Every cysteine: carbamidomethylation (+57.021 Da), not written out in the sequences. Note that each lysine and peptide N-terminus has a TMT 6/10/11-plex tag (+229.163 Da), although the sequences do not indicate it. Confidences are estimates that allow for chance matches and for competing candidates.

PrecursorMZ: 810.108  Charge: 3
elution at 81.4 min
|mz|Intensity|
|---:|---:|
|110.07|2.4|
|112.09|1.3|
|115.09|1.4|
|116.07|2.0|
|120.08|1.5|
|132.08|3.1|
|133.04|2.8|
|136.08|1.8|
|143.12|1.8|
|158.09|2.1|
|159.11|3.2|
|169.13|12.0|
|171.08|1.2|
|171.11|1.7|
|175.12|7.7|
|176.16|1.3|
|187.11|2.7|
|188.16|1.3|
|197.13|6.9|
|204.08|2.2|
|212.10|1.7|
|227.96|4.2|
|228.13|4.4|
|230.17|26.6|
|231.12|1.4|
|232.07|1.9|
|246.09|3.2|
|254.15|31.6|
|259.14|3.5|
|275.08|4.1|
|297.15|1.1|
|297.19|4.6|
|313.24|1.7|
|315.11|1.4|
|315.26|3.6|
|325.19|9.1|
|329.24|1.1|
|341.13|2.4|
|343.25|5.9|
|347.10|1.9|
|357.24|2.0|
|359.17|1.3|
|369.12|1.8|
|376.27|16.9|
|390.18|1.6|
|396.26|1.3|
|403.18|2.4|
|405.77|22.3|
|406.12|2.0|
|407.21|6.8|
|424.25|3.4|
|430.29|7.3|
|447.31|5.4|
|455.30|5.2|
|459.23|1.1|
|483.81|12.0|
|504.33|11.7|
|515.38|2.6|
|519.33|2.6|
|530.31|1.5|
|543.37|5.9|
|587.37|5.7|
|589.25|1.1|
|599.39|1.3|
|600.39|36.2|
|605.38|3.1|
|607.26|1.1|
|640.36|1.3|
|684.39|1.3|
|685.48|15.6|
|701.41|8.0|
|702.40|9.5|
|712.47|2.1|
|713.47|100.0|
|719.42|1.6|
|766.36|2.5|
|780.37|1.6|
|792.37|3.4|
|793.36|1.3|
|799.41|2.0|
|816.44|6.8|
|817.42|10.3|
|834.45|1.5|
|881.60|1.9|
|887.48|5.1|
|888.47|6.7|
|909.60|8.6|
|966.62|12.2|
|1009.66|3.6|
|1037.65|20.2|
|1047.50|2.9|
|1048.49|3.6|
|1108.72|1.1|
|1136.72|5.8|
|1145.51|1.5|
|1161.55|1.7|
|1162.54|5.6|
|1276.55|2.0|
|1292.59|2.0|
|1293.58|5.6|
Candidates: unassigned
Observed mass: 2427.302 Da

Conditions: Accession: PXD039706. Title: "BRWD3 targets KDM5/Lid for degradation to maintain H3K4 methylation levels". The sample was sourced from Drosophila melanogaster. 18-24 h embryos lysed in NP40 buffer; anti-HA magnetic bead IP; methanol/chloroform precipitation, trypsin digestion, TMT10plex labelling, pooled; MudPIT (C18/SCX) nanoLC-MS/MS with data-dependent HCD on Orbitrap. The sample: material: embryos; time: 18-24 h after egg laying; extract: anti-HA immunoprecipitation; mixed conditions: BRWD3-HA IP and Oregon-R control IP, 3 replicates each. Digested with trypsin. The peptide ions were fragmented by HCD; the mass spectrometer was Orbitrap Fusion.